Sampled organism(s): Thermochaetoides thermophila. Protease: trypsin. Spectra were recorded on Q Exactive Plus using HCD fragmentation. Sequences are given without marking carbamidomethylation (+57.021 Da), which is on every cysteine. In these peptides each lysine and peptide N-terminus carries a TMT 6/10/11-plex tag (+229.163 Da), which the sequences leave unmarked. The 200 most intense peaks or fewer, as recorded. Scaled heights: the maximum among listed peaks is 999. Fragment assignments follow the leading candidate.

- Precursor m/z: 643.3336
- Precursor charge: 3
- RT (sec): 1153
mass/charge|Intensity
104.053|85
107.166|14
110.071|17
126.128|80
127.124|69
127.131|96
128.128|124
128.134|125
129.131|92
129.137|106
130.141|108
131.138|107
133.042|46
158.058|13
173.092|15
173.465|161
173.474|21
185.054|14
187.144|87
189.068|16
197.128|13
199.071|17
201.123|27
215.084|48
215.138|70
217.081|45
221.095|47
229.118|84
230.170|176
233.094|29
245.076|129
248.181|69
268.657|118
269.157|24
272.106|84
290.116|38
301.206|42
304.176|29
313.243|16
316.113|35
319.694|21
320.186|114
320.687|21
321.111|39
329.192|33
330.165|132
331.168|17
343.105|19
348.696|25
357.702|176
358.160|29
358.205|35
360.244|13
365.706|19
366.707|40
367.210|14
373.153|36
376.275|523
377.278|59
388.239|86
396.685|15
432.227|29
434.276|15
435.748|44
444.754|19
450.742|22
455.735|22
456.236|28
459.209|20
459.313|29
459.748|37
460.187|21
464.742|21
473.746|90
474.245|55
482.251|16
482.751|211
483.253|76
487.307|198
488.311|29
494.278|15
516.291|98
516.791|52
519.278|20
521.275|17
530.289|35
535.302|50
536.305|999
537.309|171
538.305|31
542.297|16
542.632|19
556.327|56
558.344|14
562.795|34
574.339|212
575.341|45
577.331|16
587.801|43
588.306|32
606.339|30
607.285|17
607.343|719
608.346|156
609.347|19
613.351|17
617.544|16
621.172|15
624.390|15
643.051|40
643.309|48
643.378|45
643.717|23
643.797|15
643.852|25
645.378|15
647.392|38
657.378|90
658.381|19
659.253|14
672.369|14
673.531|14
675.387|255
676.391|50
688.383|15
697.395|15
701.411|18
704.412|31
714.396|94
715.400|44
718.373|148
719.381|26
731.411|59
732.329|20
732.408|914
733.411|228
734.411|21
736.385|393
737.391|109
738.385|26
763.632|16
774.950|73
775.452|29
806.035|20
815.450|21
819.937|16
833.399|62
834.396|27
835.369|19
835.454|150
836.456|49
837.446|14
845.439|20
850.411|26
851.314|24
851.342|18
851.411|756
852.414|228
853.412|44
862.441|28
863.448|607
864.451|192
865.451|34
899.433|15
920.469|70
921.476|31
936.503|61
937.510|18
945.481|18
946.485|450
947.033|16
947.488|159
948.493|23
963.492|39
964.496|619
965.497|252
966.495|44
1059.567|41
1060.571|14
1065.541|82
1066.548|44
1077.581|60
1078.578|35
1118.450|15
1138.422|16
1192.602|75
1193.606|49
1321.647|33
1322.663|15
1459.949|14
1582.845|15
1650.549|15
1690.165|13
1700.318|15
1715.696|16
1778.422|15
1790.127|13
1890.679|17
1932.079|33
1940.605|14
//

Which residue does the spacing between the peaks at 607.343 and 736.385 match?
For a gap of 129.042, the match is glutamate (E), with residue mass 129.043.

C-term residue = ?
K (lysine).

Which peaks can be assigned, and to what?
104.053,Imm-M
126.128,tag reporter
127.124,tag reporter
127.131,tag reporter
128.128,tag reporter
128.134,tag reporter
129.131,tag reporter
129.137,tag reporter
130.141,tag reporter
131.138,tag reporter
133.042,Imm-C(cam)
187.144,internal TL-CO
189.068,internal GM
197.128,internal TL-H2O
201.123,internal LD-CO
215.084,internal MT-H2O
215.138,internal TL
217.081,internal DE-CO
229.118,internal LD
230.170,cleaved tag
233.094,internal MT
245.076,internal DE
268.657,y2 2+
269.157,y2 2+ isotope
272.106,internal TGM-H2O
290.116,internal TGM
301.206,b1
304.176,y3 2+
316.113,internal DEA
330.165,internal TLD
331.168,internal TLD isotope
358.160,internal LDE
360.244,a2
376.275,y1
377.278,y1 isotope
388.239,b2
459.209,internal TLDE
459.313,a3
473.746,y6-H2O 2+
474.245,y6-H2O 2+ isotope
482.751,y6 2+
483.253,y6 2+ isotope
487.307,b3
488.311,b3 isotope
519.278,y2-NH3
536.305,y2
537.309,y2 isotope
556.327,b4-H2O
574.339,b4
575.341,b4 isotope
607.343,y3
608.346,y3 isotope
609.347,y3 2nd isotope
647.392,a5
657.378,b5-H2O
658.381,b5-H2O isotope
675.387,b5
676.391,b5 isotope
704.412,a6
714.396,b6-H2O
715.400,b6-H2O isotope
718.373,y4-H2O
719.381,y4-H2O isotope
732.408,b6
733.411,b6 isotope
734.411,b6 2nd isotope
736.385,y4
737.391,y4 isotope
833.399,y5-H2O
834.396,y5-H2O isotope
835.454,a7
836.456,a7 isotope
845.439,b7-H2O
851.411,y5
852.414,y5 isotope
853.412,y5 2nd isotope
863.448,b7
864.451,b7 isotope
865.451,b7 2nd isotope
936.503,a8
937.510,a8 isotope
946.485,b8-H2O
947.488,b8-H2O isotope
948.493,b8-H2O 2nd isotope
964.496,b8
965.497,b8 isotope
966.495,b8 2nd isotope
1059.567,b9-H2O
1060.571,b9-H2O isotope
1065.541,y7
1066.548,y7 isotope
1077.581,b9
1078.578,b9 isotope
1192.602,b10
1193.606,b10 isotope
1321.647,b11

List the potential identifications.
- ASVSTGMTLDEACK (secure, 99%)

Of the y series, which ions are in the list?
y1, y2, y3, y4, y5, y6 and y7.

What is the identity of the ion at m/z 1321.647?
Ion b11 is the peak at m/z 1321.647: the first 11 residues (ASVSTGMTLDE), charge 1+.

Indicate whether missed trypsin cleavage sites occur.
It has none.

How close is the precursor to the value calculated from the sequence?
The calculated value is m/z 643.3338, and the resulting error is -0.3 ppm.